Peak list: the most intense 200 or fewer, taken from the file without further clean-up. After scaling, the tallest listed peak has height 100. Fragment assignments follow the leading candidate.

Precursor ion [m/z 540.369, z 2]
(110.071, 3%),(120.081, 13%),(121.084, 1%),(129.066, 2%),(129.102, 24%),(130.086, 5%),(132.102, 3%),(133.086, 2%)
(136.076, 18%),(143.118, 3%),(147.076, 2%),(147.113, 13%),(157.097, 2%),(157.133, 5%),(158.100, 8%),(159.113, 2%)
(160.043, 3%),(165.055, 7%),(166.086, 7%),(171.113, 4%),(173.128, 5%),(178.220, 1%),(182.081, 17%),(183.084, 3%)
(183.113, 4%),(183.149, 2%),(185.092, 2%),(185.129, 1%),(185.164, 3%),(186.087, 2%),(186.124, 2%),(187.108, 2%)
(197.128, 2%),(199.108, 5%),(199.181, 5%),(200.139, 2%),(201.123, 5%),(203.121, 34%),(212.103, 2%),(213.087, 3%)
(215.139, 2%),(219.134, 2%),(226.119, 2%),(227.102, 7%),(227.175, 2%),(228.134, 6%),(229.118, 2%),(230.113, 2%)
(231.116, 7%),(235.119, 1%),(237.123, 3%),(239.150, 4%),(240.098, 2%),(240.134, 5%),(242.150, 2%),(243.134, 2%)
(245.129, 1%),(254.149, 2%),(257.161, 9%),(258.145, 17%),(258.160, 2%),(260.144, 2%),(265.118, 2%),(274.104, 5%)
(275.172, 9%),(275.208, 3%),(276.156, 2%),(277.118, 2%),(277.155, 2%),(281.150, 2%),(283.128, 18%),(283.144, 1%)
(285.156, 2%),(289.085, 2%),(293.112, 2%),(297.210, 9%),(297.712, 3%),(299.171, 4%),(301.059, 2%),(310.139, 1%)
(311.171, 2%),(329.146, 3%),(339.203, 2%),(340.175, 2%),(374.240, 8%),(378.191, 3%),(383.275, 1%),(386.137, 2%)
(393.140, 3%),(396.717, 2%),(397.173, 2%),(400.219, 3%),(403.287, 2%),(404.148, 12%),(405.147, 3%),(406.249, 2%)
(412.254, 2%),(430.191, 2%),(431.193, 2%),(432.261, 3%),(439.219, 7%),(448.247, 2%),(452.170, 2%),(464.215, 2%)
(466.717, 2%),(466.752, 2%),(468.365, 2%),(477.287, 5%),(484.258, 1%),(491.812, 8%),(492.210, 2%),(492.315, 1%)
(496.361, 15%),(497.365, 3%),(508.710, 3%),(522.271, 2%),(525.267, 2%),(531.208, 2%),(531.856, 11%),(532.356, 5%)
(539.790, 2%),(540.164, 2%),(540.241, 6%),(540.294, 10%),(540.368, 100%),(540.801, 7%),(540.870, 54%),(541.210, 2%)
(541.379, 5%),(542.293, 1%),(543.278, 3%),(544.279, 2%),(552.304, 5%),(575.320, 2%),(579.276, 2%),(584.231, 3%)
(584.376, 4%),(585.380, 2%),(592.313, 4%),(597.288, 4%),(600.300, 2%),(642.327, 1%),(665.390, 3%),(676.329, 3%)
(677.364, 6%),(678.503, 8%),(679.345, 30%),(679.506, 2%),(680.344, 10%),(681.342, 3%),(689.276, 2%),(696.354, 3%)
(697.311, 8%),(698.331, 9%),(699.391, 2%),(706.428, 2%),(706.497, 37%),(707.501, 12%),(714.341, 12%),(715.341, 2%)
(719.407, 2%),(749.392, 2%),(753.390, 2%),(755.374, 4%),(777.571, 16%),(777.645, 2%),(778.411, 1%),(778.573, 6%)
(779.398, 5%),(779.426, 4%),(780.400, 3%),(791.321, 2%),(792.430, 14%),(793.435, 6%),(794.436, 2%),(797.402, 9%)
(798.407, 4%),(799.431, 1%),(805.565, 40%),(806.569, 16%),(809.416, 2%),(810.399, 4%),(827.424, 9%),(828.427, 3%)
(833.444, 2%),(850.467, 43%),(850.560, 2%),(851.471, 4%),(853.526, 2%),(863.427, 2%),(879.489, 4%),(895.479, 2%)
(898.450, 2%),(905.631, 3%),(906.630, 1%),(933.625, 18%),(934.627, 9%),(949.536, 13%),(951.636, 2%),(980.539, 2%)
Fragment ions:
147.113: y1 +K
275.172: y2 +Q
374.240: y3 +V
584.376: y5 +PI
383.275: b3 +RIL
496.361: b4 +L
297.210: b5++ +P
706.497: b6 +I
805.565: b7 +V
403.287: b7++
933.625: b8 +Q
129.102: y1-H2O
130.086: y1-NH3
257.161: y2-H2O
258.145: y2-NH3
468.365: a4
678.503: a6
777.571: a7
905.631: a8
531.856: precursor-NH3++
540.368: precursor++
297.712: b5++ isotope
497.365: b4 isotope
532.356: precursor-NH3++ isotope
540.870: precursor++ isotope
585.380: y5 isotope
679.506: a6 isotope
707.501: b6 isotope
778.573: a7 isotope
806.569: b7 isotope
906.630: a8 isotope
934.627: b8 isotope
Peptide call: RILLPIVQK
ID confidence: 0.99
Modified residues: none; Chemical formula: C51H94N14O11; Cleavages seen: 6 of 8; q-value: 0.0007; From protein: DNA annealing helicase and endonuclease ZRANB3 (ZRANB3, Q5FWF4); Residues whose order the peaks leave open: R1-L3

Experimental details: Sampled organism(s): Homo sapiens. Protease: none. Instrument used: Orbitrap Fusion Lumos. Fragmentation used: HCD.